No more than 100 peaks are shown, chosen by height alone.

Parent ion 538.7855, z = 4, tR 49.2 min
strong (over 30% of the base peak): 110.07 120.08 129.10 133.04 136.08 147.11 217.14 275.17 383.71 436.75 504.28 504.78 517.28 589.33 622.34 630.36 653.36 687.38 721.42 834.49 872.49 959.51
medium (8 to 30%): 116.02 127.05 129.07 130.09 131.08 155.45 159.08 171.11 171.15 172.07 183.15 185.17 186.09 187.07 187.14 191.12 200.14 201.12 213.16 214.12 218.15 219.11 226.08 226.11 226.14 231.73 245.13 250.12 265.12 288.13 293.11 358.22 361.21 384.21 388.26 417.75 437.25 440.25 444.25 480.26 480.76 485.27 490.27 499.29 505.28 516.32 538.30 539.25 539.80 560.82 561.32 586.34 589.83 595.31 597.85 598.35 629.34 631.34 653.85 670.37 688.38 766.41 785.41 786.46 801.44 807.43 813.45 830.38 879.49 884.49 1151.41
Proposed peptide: MREIVHIQIGQC[+57.0215]GNQIGAK
Assignment confidence: secure, 99%
Precursor error: +4.1 ppm | Share of listed intensity explained: 41% | Cleavages seen: 13 of 18 | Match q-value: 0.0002 | Protein match: Tubulin beta-1 chain (TUBB1, Q9H4B7) | Order taken from the database: M1-V5, N14-Q15
Peak labels: 147.11 y1, 218.15 y2, 275.17 y3, 388.26 y4, 630.36 y6, 687.38 y7, 629.34 b5, 766.41 b6, 383.71 b6^2, 879.49 b7, 440.25 b7^2, 504.28 b8^2, 560.82 b9^2, 589.33 b10^2, 653.36 b11^2, 129.10 y1-H2O, 130.09 y1-NH3, 200.14 y2-H2O, 201.12 y2-NH3, 499.29 y5-NH3, 830.38 y8-NH3, 110.07 imm. H, 133.04 imm. C(cam), 384.21 b6^2 isotope, 504.78 b8^2 isotope, 505.28 b8^2 2nd isotope, 561.32 b9^2 isotope, 589.83 b10^2 isotope

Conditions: This sample is of Homo sapiens origin. Experimental condition: material: hemodialysis membrane eluate; clinical group: end stage renal disease; treatment: hemodialysis; extract: chaotropic buffer elution; time: day 5; method: Orbitrap Exploris 480 with FAIMS. Enzyme used for proteolysis: trypsin. Fragment ions were generated by HCD.